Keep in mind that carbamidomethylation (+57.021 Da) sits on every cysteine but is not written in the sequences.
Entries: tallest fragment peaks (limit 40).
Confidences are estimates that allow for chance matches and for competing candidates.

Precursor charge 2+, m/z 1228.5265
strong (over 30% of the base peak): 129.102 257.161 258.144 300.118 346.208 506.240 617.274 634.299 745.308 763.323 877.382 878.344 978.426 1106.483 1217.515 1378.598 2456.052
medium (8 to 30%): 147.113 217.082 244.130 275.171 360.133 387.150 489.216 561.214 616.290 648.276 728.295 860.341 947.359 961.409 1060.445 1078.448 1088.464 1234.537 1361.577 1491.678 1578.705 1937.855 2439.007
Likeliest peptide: DTTSDKDDSLGSQQTNEQCAQK
Conf.: 0.99
Elemental formula: C94H154N30O45S | Error: -0.8 ppm | Explained intensity: 93% | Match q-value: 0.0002
Assigned peaks: y(1) (147.113) | y(2) (275.171) | y(3) (346.208) | y(4) (506.240) | y(5) (634.299) | y(7) (877.382) | y(8) (978.426) | y(9) (1106.483) | y(10) (1234.537) | y(12) (1378.598) | y(13) (1491.678) | y(14) (1578.705) | b(2) (217.082) | b(6) (648.276) | b(7) (763.323) | b(8) (878.344) | b(10) (1078.448) | y(1)-H2O (129.102) | y(2)-H2O (257.161) | y(2)-NH3 (258.144) | y(4)-NH3 (489.216) | y(5)-NH3 (617.274) | y(8)-NH3 (961.409) | y(9)-H2O (1088.464) | y(10)-NH3 (1217.515) | y(12)-NH3 (1361.577) | b(3)-H2O (300.118) | b(4)-H2O (387.150) | b(7)-H2O (745.308) | b(8)-H2O (860.341) | b(9)-H2O (947.359) | b(10)-H2O (1060.445) | prec (2456.052) | DK internal (244.130) | QCA internal (360.133)

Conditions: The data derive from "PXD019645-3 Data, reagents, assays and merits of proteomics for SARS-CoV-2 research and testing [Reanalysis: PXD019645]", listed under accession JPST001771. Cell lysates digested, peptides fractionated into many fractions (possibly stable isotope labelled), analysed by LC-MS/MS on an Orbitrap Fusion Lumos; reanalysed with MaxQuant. Conditions of this sample: material: cells. The proteins underwent trypsin digestion. The mass spectrometer used for acquisition was Orbitrap Fusion Lumos.